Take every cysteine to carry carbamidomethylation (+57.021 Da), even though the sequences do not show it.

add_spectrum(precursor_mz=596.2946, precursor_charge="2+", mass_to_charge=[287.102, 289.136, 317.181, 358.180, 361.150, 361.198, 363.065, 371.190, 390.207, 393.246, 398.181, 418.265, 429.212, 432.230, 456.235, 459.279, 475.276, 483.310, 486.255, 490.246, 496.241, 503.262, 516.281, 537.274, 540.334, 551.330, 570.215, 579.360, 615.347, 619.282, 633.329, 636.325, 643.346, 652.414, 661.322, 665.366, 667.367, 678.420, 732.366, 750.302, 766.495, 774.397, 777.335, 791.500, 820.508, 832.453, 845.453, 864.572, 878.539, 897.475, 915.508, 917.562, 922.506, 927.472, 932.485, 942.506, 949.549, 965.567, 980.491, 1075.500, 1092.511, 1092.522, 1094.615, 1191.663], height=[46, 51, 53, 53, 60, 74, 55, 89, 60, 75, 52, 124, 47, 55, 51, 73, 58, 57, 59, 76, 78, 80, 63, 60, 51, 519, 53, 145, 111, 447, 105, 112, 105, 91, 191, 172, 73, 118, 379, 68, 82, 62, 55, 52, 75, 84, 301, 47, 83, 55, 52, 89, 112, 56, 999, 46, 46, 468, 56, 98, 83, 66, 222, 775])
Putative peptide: VCSLLEEWR (prob. 0.99)
PTMs: only the fixed ones; Elemental formula: C52H82N14O16S; Error: -0.6 ppm; Cleavages seen: 6 of 8; From protein: Nesprin-1 (SYNE1, Q8NF91); Residues: 8534-8542; Residues whose order the peaks leave open: W8-R9
Peak assignments: 361.198 = y2 | 619.282 = y4 | 732.366 = y5 | 845.453 = y6 | 932.485 = y7 | 1092.511 = y8

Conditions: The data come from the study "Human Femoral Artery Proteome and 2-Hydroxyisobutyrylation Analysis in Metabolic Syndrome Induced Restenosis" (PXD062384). The sample comes from Homo sapiens. Proteins were proteolysed with trypsin. The peptides were measured on timsTOF Pro. Multiply charged fragments may be listed at their singly charged m/z, since the data were charge-deconvoluted.